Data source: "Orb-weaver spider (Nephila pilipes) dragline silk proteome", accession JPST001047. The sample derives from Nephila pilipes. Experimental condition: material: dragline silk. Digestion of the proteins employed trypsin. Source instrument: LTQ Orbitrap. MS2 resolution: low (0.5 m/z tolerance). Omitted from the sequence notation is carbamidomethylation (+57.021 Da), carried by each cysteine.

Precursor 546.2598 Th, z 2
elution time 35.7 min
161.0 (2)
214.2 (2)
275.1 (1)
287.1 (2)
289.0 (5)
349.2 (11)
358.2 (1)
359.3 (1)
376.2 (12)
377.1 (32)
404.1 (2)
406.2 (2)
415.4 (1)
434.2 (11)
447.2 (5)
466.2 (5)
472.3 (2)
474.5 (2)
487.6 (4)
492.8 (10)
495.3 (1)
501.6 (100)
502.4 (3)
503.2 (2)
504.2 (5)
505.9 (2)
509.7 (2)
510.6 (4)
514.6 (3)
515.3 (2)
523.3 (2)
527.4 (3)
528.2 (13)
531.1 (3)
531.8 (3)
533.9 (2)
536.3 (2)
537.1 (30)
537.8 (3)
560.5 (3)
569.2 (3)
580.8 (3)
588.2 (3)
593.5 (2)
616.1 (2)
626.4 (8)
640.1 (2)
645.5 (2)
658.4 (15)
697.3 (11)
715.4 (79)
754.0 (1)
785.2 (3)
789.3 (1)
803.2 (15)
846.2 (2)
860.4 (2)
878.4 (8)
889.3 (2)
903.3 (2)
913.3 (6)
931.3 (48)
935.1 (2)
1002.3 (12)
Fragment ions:
289.0,y4+
376.2,y5+ +S
447.2,y6+ +A
504.2,y7+ +G
658.4,y9+ +PG
715.4,y10+ +G
878.4,y11+ +Y
377.1,b4+
434.2,b5+ +G
531.1,b6+ +P
588.2,b7+ +G
803.2,b10+ +GAS
931.3,b12+ +GA
1002.3,b13+ +A
697.3,y10-H2O+
785.2,b10-H2O+
913.3,b12-H2O+
349.2,a4+
406.2,a5+
537.1,p-H2O++
Best match: GVGYGPGGASGAAA, 99%
Modifications: none; Bonds covered: 10 of 13; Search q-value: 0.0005; Species: Nephila pilipes; Observed mass: 1090.505 Da; Order taken from the database: G1-G3, G11-A12